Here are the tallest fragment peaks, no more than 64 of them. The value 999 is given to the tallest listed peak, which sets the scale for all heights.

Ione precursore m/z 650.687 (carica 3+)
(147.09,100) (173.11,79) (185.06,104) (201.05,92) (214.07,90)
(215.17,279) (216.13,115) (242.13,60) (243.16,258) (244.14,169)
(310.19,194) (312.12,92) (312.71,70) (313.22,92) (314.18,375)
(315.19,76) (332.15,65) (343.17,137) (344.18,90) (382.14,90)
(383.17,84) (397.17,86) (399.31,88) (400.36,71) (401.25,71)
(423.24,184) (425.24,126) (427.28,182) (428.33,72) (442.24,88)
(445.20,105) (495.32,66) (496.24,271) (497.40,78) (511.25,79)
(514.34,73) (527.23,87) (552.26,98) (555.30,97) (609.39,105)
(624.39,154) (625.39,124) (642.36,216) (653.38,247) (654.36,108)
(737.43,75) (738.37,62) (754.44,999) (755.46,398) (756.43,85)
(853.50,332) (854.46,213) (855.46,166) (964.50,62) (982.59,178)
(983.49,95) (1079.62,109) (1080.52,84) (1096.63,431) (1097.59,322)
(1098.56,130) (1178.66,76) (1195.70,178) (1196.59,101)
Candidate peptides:
* LEALQSIVNEVTTELYK - near certain
Modified residues: none | Molecular formula: C87H144N20O30 | Explained intensity: 52% | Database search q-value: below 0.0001 | Protein: Chaperone protein DnaK (dnaK, A9A135) | Position in protein: 566-582 | Taxon: Nitrosopumilus maritimus | Measured neutral mass: 1949.039 Da
Peak assignments:
147.09: y1 +K
310.19: y2 +Y
423.24: y3 +L
552.26: y4 +E
653.38: y5 +T
754.44: y6 +T
853.50: y7 +V
982.59: y8 +E
1096.63: y9 +N
1195.70: y10 +V
243.16: b2 +LE
314.18: b3 +A
427.28: b4 +L
555.30: b5 +Q
642.36: b6 +S
964.50: y8-H2O
624.39: b6-H2O
215.17: a2
399.31: a4
1079.62: b10-H2O or y9-NH3
428.33: b4 iso1
654.36: y5 iso1
983.49: y8 iso1

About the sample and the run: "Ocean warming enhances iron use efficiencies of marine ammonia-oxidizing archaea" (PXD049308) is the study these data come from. The analysed material came from Nitrosopumilus maritimus SCM1. Experimental condition: strain: SCM1; material: whole cells; medium: trace metal clean medium with 1 mM ammonia. The protein sample was treated with trypsin for digestion. Which instrument? Orbitrap Fusion. Low-resolution MS/MS; allow 0.5 m/z on fragment masses.